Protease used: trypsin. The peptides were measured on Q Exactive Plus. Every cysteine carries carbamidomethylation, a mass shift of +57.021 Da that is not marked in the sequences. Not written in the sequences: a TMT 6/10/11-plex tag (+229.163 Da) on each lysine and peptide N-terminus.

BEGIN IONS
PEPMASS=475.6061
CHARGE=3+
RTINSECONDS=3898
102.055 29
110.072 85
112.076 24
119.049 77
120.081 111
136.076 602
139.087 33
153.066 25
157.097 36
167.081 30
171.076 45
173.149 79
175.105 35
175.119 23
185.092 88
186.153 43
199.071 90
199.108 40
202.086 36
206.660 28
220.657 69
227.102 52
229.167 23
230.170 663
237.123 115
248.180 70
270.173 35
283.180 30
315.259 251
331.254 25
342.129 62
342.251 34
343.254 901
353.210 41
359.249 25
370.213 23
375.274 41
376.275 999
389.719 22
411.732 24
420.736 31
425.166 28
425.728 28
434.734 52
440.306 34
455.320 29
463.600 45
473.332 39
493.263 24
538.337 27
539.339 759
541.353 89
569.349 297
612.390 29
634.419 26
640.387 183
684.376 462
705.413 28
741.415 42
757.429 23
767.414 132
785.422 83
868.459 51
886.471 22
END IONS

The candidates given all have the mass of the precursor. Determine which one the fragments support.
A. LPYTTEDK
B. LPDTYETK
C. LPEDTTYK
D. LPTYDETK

LPEDTTYK, labeled C. For the b and y ions, the match counts are 5 for A, 4 for B, 10 for C and 5 for D.

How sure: very high, 99%
Peak assignments: 102.06 = imm. E; 136.08 = imm. Y; 199.11 = int(PE-CO); 227.10 = int(PE); 230.17 = intact tag; 270.17 = y2^2; 315.26 = a1; 342.13 = int(PED); 343.25 = b1; 359.25 = y1-NH3; 376.28 = y1; 440.31 = b2; 539.34 = y2; 541.35 = a3; 569.35 = b3; 640.39 = y3; 684.38 = b4; 757.43 = a5; 767.41 = b5-H2O; 785.42 = b5; 868.46 = b6-H2O; 886.47 = b6